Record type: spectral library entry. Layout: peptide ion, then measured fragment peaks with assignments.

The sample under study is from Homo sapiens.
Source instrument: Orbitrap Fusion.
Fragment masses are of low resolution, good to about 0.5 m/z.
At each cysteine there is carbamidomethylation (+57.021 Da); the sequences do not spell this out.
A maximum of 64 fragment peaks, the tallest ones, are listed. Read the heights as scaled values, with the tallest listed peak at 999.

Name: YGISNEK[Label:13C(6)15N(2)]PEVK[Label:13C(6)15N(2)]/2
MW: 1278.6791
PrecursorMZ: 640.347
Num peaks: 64
116.05 242
129.09 861
130.03 129
136.03 504
137.03 634 y1-H2O+
143.03 240
155.07 377 y1+
157.03 139
161.03 185
171.06 180
175.10 324
185.09 135
189.07 136
201.05 110
213.04 117
221.05 255 b2+
227.01 124
230.12 121
234.12 108
240.08 353
241.08 165
252.11 400
254.07 307 y2+
258.07 279
282.10 118
326.14 110
357.12 127
403.23 120 b4-H2O+
444.19 109
473.62 259
480.26 536 y4+
481.13 138 y4+ M+1
530.21 106 y9++
558.92 138 y10++
562.16 105
582.30 183
590.35 106
616.34 163 y5+
630.40 151
631.38 309 precursor-H2O++
632.32 137
647.31 273 b6-NH3+
648.30 158
664.38 134 b6+
734.33 144
735.28 112
745.55 107
821.37 539
822.37 299
823.44 130
850.32 120
859.37 120 y7+
879.43 152 b8-H2O+
946.44 594 y8+
947.45 183 y8+ M+1
950.36 343
951.37 193
1021.45 999
1022.39 580
1023.40 153
1132.46 140
1150.46 750
1151.42 454
1152.33 154
Est. probability: 99%